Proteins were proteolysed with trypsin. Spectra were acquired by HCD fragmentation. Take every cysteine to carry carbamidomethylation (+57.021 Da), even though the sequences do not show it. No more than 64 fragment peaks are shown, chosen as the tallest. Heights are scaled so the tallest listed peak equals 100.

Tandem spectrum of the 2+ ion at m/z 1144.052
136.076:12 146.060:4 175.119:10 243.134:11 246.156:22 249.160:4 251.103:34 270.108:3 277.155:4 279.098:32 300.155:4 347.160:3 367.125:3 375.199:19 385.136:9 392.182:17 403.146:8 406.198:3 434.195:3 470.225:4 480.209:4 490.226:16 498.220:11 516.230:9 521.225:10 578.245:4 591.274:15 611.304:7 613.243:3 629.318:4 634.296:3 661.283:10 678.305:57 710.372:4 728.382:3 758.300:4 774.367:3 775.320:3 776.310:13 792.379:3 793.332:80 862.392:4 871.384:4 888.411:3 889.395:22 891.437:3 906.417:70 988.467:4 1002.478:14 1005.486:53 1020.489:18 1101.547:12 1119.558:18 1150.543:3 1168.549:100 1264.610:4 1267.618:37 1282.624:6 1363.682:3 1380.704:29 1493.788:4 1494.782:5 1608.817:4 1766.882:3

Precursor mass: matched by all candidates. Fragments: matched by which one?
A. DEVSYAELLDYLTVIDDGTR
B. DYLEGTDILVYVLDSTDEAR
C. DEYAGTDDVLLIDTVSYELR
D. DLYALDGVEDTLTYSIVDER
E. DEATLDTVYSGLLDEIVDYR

Candidate B. b and y ions matched: 5 for A, 23 for B, 1 for C, 2 for D and 1 for E.

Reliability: confident
Labelled peaks:
m/z 175.119: y1
m/z 246.156: y2
m/z 375.199: y3
m/z 490.226: y4
m/z 591.274: y5
m/z 678.305: y6
m/z 793.332: y7
m/z 906.417: y8
m/z 1005.486: y9
m/z 1168.549: y10
m/z 1267.618: y11
m/z 1380.704: y12
m/z 1493.788: y13
m/z 1608.817: y14
m/z 1766.882: y16
m/z 279.098: b2
m/z 392.182: b3
m/z 521.225: b4
m/z 578.245: b5
m/z 1020.489: b9
m/z 1119.558: b10
m/z 1282.624: b11
m/z 1494.782: b13
m/z 775.320: y7-H2O
m/z 888.411: y8-H2O
m/z 988.467: y9-NH3
m/z 1150.543: y10-H2O
m/z 661.283: b6-H2O
m/z 776.310: b7-H2O
m/z 889.395: b8-H2O
m/z 1002.478: b9-H2O
m/z 1101.547: b10-H2O
m/z 1264.610: b11-H2O
m/z 1363.682: b12-H2O
m/z 251.103: a2
m/z 243.134: internal-LE
m/z 249.160: internal-YL-CO
m/z 277.155: internal-YL
m/z 300.155: internal-LEG
m/z 403.146: internal-EGTD
m/z 406.198: internal-YLE
m/z 136.076: imm. Y